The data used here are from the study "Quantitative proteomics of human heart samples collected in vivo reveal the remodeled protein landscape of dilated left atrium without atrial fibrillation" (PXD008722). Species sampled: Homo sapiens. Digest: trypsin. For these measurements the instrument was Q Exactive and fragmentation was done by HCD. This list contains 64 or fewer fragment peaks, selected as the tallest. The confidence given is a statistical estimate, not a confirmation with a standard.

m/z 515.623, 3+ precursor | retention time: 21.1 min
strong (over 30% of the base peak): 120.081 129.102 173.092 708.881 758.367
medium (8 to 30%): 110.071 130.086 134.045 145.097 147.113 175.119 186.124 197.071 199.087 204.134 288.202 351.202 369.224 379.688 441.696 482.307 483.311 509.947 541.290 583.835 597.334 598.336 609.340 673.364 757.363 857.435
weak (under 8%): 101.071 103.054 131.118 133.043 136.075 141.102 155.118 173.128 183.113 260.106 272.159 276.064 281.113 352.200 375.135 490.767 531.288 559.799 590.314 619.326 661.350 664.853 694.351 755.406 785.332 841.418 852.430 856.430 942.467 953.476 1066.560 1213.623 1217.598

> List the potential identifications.
KAQVARPGGDTIFGK - confident, 99%

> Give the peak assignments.
immonium Q (101.071), immonium F (120.081), y1-H2O (129.102), y1-NH3 (130.086), y1 (147.113), b2-NH3 (183.113), y2-H2O (186.124), y2 (204.134), y3 (351.202), b10++ (490.767), p-NH3+++ (509.947), b11++ (541.290), y11++ (559.799), y12++ (609.340), y13-NH3++ (664.853), y13++ (673.364), y14++ (708.881)

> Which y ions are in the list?
y1, y2, y3, y11, y12, y13 and y14.

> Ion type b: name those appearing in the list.
b10 and b11.